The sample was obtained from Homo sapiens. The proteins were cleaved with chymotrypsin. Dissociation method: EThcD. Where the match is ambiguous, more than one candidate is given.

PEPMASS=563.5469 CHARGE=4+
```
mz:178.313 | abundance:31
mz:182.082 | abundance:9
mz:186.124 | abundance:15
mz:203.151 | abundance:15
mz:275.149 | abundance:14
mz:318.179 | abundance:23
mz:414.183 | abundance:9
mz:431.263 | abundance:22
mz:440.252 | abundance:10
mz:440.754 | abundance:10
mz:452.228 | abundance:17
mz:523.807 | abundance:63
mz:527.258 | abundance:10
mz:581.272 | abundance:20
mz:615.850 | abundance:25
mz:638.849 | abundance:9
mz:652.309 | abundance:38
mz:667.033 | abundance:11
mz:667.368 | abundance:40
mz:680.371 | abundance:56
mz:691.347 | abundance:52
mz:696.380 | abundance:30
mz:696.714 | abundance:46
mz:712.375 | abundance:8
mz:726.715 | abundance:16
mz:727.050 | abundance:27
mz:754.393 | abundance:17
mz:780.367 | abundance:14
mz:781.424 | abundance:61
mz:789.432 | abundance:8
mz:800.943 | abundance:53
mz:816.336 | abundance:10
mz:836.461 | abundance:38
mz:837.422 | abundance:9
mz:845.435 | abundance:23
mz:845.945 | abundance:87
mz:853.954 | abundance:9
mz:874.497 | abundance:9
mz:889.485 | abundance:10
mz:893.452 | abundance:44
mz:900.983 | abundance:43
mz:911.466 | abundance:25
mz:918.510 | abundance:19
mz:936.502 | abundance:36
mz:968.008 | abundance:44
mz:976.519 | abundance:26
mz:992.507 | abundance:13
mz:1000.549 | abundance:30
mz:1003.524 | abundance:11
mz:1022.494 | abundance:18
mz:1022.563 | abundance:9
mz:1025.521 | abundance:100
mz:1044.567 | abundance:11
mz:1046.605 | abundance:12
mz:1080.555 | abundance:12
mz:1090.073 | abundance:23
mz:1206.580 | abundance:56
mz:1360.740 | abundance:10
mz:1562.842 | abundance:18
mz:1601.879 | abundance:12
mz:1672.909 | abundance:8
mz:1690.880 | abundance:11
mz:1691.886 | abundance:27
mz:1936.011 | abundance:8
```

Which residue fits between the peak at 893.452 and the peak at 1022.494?
The two peaks differ by 129.042; this matches glutamate (E), residue mass 129.043.

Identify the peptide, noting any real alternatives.
GKDLMEKVKSPELQAEAKSY [99%]

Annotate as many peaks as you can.
182.082 y1; 789.432 y14^2; 853.954 y15^2; 452.228 z4; 581.272 z5; 652.309 z6; 780.367 z7; 893.452 z8; 1022.494 z9; 1206.580 z11; 781.424 z14^2; 1690.880 z15; 845.945 z15^2; 911.466 z16^2; 968.008 z17^2; 1025.521 z18^2; 726.715 z19^3; 186.124 b2; 203.151 c2; 318.179 c3; 431.263 c4; 691.347 c6; 918.510 c8; 1046.605 c9; 523.807 c9^2; 615.850 c11^2; 680.371 c12^2; 800.943 c14^2; 836.461 c15^2; 900.983 c16^2; 936.502 c17^2; 1000.549 c18^2; 667.368 c18^3; 696.380 c19^3; 845.435 y15-17^2; 1562.842 z14+1; 1691.886 z15+1; 1936.011 z17+1; 696.714 c19^3 13C; 727.050 z19^3 13C

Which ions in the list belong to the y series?
y1, y14 and y15.

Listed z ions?
z4, z5, z6, z7, z8, z9, z11, z14, z15, z16, z17, z18 and z19.